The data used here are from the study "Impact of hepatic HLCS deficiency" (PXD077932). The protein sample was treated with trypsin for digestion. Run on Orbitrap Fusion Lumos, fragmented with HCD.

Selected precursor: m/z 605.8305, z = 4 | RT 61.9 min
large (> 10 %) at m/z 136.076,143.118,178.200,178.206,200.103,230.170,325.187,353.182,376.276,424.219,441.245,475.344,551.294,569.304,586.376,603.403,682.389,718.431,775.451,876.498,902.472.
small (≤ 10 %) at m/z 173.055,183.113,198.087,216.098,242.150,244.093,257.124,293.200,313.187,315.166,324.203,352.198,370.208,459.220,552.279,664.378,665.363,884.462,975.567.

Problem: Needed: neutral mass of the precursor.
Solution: 2419.293 Da [(m/z − 1.00728) × 4].

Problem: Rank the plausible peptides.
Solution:
- QAGIAQLYGIAGSTNVTGDQVK(tmt) | almost certain, 99%

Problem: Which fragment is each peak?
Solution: y1 376.276; y2 475.344; y3 603.403; y4 718.431; y5 775.451; y6 876.498; y7 975.567; b2 200.103; b3 257.124; b4 370.208; b5 441.245; b6 569.304; b7 682.389; b9 902.472; y3-NH3 586.376; b4-H2O 352.198; b4-NH3 353.182; b5-NH3 424.219; b6-H2O 551.294; b6-NH3 552.279; b7-H2O 664.378; b7-NH3 665.363; b9-H2O 884.462; internal GD 173.055; internal TN-H2O 198.087; internal TN 216.098; internal QL 242.150; internal DQ 244.093; internal IAQ 313.187; internal TNV 315.166; Y immonium 136.076; intact tag 230.170